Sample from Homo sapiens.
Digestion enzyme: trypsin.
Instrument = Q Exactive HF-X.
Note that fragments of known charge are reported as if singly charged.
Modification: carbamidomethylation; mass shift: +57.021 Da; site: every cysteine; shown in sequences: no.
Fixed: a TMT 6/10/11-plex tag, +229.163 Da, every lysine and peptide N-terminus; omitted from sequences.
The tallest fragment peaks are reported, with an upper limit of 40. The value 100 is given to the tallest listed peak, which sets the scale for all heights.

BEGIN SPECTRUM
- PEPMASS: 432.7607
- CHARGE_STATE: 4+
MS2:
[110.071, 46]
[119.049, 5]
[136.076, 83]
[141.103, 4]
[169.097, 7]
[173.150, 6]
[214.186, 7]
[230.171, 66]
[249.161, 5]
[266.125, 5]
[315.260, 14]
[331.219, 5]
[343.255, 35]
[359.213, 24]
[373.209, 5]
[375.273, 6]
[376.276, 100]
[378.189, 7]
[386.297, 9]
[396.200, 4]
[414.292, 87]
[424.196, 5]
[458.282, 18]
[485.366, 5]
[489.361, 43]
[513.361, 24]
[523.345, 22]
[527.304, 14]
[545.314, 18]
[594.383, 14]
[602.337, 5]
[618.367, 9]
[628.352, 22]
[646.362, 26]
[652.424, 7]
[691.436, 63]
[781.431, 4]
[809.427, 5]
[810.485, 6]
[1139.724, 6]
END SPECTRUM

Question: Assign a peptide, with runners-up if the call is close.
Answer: IAVTGTGAHPAFK (99%)

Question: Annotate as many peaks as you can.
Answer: 376.276 [y1], 414.292 [b2], 230.171 [tag ion], 691.436 [y4], 110.071 [Imm-H], 343.255 [b1], 513.361 [b3], 523.345 [y2], 594.383 [y3], 315.260 [a1], 386.297 [a2], 169.097 [PA internal], 266.125 [GAH internal], 485.366 [a3], 141.103 [PA-CO internal]

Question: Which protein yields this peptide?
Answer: Glutathione peroxidase 7 (GPX7, Q96SL4), residues 118 to 130.

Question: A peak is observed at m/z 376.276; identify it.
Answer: The ion observed at m/z 376.276 is y1. It represents the last residue (K), charge 1+.

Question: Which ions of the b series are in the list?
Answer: b1, b2 and b3.

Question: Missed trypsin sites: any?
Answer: Missed cleavages: none.